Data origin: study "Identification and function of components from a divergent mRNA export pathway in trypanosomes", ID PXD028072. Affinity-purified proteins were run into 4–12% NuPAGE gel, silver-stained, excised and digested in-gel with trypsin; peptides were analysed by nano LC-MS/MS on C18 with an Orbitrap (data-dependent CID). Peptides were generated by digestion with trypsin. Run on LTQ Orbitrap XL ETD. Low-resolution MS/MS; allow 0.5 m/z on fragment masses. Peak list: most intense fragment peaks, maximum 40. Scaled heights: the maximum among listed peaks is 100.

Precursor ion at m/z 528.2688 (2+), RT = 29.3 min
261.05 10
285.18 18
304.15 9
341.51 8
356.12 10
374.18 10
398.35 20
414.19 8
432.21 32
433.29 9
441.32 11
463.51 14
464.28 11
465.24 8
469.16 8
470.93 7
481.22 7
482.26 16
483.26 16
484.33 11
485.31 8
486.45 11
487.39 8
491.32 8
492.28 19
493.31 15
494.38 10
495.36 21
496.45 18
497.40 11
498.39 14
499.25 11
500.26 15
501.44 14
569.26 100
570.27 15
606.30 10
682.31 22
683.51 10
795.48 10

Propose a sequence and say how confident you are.
EMLIHQER, probability 99%

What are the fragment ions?
304.15 y2, 432.21 y3, 569.26 y4, 285.18 y4²⁺, 682.31 y5, 341.51 y5²⁺, 795.48 y6, 398.35 y6²⁺, 261.05 b2, 374.18 b3, 414.19 y3-H2O, 356.12 b3-H2O, 469.16 b4-H2O, 606.30 b5-H2O, 433.29 y3 iso1, 570.27 y4 iso1

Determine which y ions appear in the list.
y2, y3, y4, y5 and y6.

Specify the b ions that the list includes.
b2 and b3.